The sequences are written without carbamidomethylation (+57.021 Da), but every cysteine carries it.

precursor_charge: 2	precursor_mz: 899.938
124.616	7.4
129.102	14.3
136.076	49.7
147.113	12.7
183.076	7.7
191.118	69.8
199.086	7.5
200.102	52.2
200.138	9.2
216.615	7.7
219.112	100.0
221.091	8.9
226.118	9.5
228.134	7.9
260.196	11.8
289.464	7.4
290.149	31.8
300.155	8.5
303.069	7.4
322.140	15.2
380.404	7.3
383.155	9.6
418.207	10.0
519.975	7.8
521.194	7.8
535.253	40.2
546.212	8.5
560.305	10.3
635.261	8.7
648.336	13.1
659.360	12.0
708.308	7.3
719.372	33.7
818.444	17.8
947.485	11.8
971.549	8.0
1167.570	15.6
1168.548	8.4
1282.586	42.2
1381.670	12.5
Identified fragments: y1 (147.11); y2 (260.20); y4 (535.25); y5 (648.34); y6 (719.37); y7 (818.44); y8 (947.49); y10 (1167.57); y11 (1282.59); y12 (1381.67); b2 (219.11); b3 (290.15); b4 (418.21); y1-H2O (129.10); a2 (191.12); int AQ (200.10); int QV-CO (200.14); int GY (221.09); int QV (228.13); int EVA (300.16); Imm-Y (136.08)
Peptide: AFAQVDGYEVALCDIK
Chance of being right: 0.99
Mods: only the fixed ones | Elemental formula: C80H123N19O26S | Calculated monoisotopic mass: 1797.8607 Da | Matched intensity: 78% | Cleavages seen: 12 of 15 | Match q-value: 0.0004 | Measured neutral mass: 1797.861 Da | Residues whose order the peaks leave open: A1-F2, G7-Y8, C13-D14

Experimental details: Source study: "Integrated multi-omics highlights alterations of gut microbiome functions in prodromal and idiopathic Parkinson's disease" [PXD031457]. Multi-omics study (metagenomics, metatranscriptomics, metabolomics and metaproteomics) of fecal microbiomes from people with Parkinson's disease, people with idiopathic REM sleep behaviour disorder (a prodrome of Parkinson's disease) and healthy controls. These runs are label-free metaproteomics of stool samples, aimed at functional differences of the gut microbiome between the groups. Recorded for this sample: organism: human gut metagenome; material: feces. Proteolytic enzyme: trypsin. These spectra were measured on Q Exactive HF.